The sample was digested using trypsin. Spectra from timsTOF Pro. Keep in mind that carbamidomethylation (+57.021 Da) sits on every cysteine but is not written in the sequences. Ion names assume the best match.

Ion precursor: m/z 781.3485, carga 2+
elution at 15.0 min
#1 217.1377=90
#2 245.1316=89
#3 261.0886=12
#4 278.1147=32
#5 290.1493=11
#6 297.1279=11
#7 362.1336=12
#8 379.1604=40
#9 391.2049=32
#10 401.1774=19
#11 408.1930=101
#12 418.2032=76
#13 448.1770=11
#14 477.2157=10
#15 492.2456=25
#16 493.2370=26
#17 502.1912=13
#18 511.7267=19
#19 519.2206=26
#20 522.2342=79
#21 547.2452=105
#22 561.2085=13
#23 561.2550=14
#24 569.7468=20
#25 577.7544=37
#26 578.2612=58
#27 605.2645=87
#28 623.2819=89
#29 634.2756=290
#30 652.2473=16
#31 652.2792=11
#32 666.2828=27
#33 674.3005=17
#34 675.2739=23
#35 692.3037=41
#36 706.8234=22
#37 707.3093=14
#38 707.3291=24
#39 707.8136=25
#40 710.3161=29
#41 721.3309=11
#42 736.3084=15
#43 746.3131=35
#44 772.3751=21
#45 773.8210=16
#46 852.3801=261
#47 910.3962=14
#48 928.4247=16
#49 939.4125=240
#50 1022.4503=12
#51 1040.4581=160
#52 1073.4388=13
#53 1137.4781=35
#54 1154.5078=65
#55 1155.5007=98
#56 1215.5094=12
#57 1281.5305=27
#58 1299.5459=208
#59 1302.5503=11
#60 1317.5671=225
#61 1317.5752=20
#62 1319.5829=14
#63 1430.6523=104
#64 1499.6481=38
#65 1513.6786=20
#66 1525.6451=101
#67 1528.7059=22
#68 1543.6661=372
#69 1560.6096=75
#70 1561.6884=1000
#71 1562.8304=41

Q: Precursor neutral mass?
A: 1560.682 Da. Working: subtract the proton mass 1.00728 from the m/z, then multiply by 2.

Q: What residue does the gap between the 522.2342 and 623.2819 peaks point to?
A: The gap is 101.0477, which matches threonine (T), residue mass 101.0477.

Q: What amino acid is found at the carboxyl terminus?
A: Arginine, symbol R.

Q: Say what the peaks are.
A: 1561.6884 (p) | 634.2756 (y5) | 852.3801 (y7) | 939.4125 (y8) | 1317.5671 (y11) | 1299.5459 (y11-H2O) | 1040.4581 (y9) | 547.2452 (y4) | 1430.6523 (y12) | 408.1930 (b3) | 217.1377 (a2) | 623.2819 (b5) | 245.1316 (b2) | 522.2342 (b4) | 418.2032 (y3) | 1154.5078 (y10) | 692.3037 (b6-H2O) | 379.1604 (int(YNT)) | 577.7544 (y10(2+)) | 1137.4781 (y10-NH3) | 278.1147 (int(YN)) | 710.3161 (b6) | 492.2456 (int(LYNT)) | 707.3291 (y12-H2O(2+) isotope) | 706.8234 (y12-H2O(2+)) | 511.7267 (y9-H2O(2+)) | 401.1774 (y3-NH3) | 928.4247 (b8) | 707.3093 (y12-NH3(2+)) | 1022.4503 (y9-H2O) | 290.1493 (y2)

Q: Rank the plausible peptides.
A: MLYNTSAFSEQDR
Confidence: 0.99
Lower-ranked matches: none in contention

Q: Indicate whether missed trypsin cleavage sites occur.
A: No site was missed.

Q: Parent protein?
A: GreA/GreB family elongation factor (Amuc_0531, B2UNZ9), residues 415 to 427.

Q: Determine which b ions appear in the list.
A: b2, b3, b4, b5, b6 and b8.